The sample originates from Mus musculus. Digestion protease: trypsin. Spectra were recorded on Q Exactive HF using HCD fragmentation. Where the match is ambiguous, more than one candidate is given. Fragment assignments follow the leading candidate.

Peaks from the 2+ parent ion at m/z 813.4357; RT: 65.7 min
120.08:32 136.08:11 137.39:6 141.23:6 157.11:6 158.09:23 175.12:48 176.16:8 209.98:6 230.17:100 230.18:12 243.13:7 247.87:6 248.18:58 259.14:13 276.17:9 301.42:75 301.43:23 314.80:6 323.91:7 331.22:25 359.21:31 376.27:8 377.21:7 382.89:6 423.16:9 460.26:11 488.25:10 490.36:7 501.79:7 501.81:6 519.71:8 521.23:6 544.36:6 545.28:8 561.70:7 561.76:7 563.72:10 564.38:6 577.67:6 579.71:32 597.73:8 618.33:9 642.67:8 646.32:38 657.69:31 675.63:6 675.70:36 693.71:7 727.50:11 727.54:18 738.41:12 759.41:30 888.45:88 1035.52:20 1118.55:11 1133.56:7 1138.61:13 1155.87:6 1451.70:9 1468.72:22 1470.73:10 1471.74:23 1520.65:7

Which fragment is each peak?
120.08 [immonium F]; 157.11 [y1-H2O]; 158.09 [y1-NH3]; 175.12 [y1]; 230.17 [tag ion]; 259.14 [y2-NH3]; 276.17 [y2]; 331.22 [a1]; 359.21 [b1]; 377.21 [y3]; 460.26 [a2]; 488.25 [b2]; 545.28 [b3]; 618.33 [a4]; 646.32 [b4]; 738.41 [y6]; 759.41 [b5]; 888.45 [b6]; 1035.52 [b7]; 1118.55 [b8-H2O]; 1138.61 [y10]

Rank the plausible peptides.
[TMT6plex]-EEGTLEFTLTTR - very strong, 99%

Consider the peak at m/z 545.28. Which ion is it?
Assignment for m/z 545.28: b3, i.e. the first 3 residues (EEG), charge 1+.

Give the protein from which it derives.
Chondroitin sulfate proteoglycan 4 (Cspg4, Q8VHY0), residues 223 to 234.